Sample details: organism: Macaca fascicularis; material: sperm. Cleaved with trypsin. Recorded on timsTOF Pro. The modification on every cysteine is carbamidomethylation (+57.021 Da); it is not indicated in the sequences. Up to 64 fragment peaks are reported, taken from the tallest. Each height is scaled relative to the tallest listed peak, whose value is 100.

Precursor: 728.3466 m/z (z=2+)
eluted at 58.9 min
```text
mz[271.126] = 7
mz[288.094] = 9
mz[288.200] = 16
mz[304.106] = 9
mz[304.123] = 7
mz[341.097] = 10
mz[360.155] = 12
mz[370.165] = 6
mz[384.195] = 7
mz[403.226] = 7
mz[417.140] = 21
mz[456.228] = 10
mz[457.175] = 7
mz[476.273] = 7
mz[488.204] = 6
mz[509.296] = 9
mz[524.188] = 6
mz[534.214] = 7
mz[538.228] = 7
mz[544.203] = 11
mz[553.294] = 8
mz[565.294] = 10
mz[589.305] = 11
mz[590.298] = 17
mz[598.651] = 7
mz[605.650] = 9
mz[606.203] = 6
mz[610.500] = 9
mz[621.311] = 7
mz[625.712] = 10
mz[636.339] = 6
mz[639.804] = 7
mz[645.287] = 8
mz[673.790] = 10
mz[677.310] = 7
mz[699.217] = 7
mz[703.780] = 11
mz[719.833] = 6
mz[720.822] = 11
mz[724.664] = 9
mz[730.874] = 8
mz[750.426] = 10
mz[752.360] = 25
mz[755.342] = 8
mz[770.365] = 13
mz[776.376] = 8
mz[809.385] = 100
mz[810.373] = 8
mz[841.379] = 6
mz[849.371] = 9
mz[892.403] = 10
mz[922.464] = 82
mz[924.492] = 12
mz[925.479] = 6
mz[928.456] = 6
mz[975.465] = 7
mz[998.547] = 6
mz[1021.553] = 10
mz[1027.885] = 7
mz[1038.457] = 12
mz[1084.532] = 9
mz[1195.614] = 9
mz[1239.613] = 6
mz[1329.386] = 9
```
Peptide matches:
1) ESSMVLGYWDIR, 99%
Calculated monoisotopic mass: 1454.6864 Da | Explained intensity: 41% | Backbone bonds with an ion: 9 of 11 | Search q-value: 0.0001 | Precursor neutral mass: 1454.679 Da
Fragment matches: 809.385 [y6+], 922.464 [y7+], 752.360 [y5+], 417.140 [b4-H2O+], 288.200 [y2+], 589.305 [y4+], 1021.553 [y8+], 304.106 [b3+], 849.371 [b8-H2O+], 403.226 [y3+], 534.214 [b5+], 1239.613 [y10+], 719.833 [p-NH3++]